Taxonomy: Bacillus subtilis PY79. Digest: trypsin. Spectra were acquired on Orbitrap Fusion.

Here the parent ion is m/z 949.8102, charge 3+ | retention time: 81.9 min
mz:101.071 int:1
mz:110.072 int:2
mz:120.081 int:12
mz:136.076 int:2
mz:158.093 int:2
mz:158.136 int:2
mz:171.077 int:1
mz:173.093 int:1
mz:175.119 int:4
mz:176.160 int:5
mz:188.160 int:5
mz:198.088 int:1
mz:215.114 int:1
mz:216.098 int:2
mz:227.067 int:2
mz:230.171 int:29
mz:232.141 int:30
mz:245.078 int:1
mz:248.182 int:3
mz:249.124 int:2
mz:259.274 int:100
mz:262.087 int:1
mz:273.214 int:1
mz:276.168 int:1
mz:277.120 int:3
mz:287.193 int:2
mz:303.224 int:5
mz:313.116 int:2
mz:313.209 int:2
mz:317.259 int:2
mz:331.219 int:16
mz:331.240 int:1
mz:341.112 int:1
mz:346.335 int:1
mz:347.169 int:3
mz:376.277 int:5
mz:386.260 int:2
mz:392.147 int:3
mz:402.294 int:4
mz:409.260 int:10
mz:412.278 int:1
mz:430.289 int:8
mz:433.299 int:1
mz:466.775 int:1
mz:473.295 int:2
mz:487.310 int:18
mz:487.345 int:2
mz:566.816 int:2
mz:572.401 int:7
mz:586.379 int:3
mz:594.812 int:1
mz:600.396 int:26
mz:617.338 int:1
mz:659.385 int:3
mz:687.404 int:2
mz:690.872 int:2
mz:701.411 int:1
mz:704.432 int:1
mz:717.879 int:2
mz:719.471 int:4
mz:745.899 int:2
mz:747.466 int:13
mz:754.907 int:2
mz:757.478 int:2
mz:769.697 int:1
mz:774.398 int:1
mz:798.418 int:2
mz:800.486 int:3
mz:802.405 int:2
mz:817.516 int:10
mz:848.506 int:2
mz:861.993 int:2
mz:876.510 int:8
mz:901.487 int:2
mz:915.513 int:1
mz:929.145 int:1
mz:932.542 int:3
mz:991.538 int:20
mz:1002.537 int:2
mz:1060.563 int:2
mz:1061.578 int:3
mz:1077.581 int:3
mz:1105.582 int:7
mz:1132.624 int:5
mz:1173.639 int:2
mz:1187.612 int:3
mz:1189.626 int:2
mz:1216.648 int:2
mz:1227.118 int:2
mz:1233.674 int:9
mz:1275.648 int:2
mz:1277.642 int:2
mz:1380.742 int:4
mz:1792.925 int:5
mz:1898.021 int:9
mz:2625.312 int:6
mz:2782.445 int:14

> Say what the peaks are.
y1	175.119
y2	232.141
y3	347.169
y4	704.432
y5	817.516
y5^2+	409.260
y6	932.542
y6^2+	466.775
y7	1061.578
y8	1132.624
y8^2+	566.816
y9	1233.674
y9^2+	617.338
y10	1380.742
y10^2+	690.872
y11^2+	754.907
y12^2+	798.418
b1	331.219
b2	430.289
b3	487.310
b4	600.396
b5	747.466
b6	876.510
b7	991.538
b8	1105.582
y1-17	158.093
y2-17	215.114
y4-17	687.404
y5-17	800.486
y6-17	915.513
y9-17	1216.648
y11-18^2+	745.899
y14-64	1792.925
b2-18	412.278
b10-64	1275.648
a1	303.224
a2	402.294
a4	572.401
a5	719.471
a8	1077.581
TA internal	173.093
SQ-18 internal	198.088
SQ internal	216.098
ED-18 internal	227.067
ED internal	245.078
FT internal	249.124
NM(ox) internal	262.087
FE internal	277.120
FED internal	392.147
K(tmt)D internal	473.295
DLK(tmt) internal	586.379
DLK(tmt)D internal	701.411
Q immonium	101.071
F immonium	120.081
whole tag	230.171

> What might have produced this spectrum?
(tmt)-TVGLFEDNM(ox)SQFTAEDLK(tmt)DGR
Probability correct: 0.99